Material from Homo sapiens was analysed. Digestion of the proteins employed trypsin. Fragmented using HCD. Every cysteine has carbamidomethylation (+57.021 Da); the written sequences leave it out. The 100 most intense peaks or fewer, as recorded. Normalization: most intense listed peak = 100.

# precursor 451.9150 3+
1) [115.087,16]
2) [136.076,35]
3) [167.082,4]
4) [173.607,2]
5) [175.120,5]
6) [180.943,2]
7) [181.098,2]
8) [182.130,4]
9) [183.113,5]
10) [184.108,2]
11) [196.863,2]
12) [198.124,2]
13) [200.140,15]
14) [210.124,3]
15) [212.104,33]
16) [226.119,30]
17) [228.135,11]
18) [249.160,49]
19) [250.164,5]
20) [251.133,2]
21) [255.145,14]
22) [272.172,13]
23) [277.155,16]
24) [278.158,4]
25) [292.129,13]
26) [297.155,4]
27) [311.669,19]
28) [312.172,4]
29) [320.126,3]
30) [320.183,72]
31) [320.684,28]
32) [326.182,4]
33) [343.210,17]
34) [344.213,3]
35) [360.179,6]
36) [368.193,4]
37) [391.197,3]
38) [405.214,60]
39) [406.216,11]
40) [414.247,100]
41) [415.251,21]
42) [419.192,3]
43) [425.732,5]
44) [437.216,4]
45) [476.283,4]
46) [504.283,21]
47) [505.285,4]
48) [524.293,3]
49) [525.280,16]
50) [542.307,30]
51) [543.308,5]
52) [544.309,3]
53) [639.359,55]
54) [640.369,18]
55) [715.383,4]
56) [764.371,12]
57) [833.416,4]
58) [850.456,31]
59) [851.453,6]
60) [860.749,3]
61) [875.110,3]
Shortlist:
1) LYQVPNPQAAPR [99%]
Calculated mass: 1352.7201 Da
Precursor mass error: +2.3 ppm
Share of listed intensity explained: 88%
Backbone bonds with an ion: 9 of 11
Protein: Enhancer of filamentation 1 (NEDD9, Q14511)
Organism: Homo sapiens
Explained peaks: 175.12 y1, 272.17 y2, 343.21 y3, 414.25 y4, 542.31 y5, 639.36 y6, 320.18 y6++, 850.46 y8, 425.73 y8++, 277.16 b2, 405.21 b3, 504.28 b4, 715.38 b6, 255.15 y2-NH3, 326.18 y3-NH3, 525.28 y5-NH3, 311.67 y6-NH3++, 249.16 a2, 184.11 int PN-CO, 198.12 int PQ-CO, 200.14 int QV-CO, 212.10 int PN, 226.12 int PQ, 228.14 int QV, 292.13 int YQ, 297.16 int PQA, 368.19 int PQAA, 391.20 int YQV, 437.22 int PNPQ, 136.08 Imm-Y, 250.16 a2 13C, 278.16 b2 13C, 312.17 y6-NH3++ 13C, 320.68 y6++ 13C, 344.21 y3 13C, 406.22 b3 13C, 415.25 y4 13C, 505.29 b4 13C, 543.31 y5 13C, 544.31 y5 13C2, 851.45 y8 13C